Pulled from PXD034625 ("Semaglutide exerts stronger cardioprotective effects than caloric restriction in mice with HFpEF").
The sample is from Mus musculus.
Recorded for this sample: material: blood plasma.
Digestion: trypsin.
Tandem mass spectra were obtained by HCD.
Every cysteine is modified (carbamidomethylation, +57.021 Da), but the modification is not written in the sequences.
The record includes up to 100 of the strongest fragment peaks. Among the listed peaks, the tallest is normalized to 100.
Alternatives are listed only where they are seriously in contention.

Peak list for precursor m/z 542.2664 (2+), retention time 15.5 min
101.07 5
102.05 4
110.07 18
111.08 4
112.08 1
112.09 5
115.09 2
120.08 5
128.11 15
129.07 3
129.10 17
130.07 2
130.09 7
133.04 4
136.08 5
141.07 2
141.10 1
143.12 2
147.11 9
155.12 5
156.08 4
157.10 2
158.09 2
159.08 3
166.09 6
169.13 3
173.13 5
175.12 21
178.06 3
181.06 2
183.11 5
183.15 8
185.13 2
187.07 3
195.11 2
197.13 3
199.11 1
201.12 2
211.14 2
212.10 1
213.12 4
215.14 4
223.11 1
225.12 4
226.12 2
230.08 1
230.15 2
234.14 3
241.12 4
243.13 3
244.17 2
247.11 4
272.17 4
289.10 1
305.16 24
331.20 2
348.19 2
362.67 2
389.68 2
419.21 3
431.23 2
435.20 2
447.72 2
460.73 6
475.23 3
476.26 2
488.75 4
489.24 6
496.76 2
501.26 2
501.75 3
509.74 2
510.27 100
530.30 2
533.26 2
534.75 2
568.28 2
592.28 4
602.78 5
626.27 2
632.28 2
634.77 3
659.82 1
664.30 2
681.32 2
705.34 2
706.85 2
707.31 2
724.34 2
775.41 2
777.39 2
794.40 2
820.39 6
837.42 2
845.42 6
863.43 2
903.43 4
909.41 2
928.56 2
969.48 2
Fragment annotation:
y1: 175.12
y4^2: 305.16
y5: 724.34
y5^2: 362.67
y6: 837.42
y6^2: 419.21
b2: 247.11
b4: 475.23
b7: 909.41
y1-NH3: 158.09
y4-NH3: 592.28
y5-NH3: 707.31
y6-NH3: 820.39
b2-CH4SO: 183.11
b7-CH4SO: 845.42
precursor-CH4SO^2: 510.27
precursor-H2O^2: 533.26
R-NH3 immonium: 112.09
Y immonium: 136.08
Sequence: VM(+15.99)LDYRDR
Est. probability: 0.99
Modified residues: oxidation on M2
Calculated mass: 1082.5179 Da
Explained intensity: 42%
Source protein: Afamin (Afm, O89020)
Protein positions: 69-76
Taxon: Mus musculus
Neutral mass: 1082.518 Da
Residues whose order the peaks leave open: V1-M2, Y5-D7